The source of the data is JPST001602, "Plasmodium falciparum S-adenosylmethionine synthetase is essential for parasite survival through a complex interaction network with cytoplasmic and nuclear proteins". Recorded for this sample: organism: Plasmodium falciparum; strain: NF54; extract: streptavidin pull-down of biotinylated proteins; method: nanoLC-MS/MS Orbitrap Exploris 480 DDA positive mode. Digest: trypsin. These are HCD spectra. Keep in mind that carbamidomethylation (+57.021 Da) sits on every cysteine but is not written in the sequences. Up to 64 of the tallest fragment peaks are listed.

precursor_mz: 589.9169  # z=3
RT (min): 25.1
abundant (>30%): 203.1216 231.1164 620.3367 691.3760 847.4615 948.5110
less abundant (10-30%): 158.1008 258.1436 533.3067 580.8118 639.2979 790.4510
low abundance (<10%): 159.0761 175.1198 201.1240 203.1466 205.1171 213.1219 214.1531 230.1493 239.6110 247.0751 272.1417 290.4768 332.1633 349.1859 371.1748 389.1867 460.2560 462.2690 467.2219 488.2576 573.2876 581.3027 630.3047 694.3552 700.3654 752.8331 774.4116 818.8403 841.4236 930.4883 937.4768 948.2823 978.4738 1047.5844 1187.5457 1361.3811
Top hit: MDEDPSDHFNIYER, 90%
PTMs: none | Calculated monoisotopic mass: 1766.7206 Da | Backbone bonds with an ion: 8 of 13 | Order taken from the database: E3-D4, P5-D7, N10-I11, Y12-E13
What each peak is: y1 175.1198 | b2 247.0751 | y3 467.2219 | y10-H2O++ 630.3047 | y10++ 639.2979 | y5 694.3552 | y12-NH3++ 752.8331 | y13++ 818.8403 | y6 841.4236 | y7 978.4738
Likely interfering peptide: MVTGVASALSSR, charge 2, m/z 589.81; its peaks: b2 231.1164 | b3 332.1633 | y3 349.1859 | b4 389.1867 | y4 462.2690 | y5 533.3067 | y6 620.3367 | y7 691.3760 | y9 847.4615 | y10 948.5110 | y11 1047.5844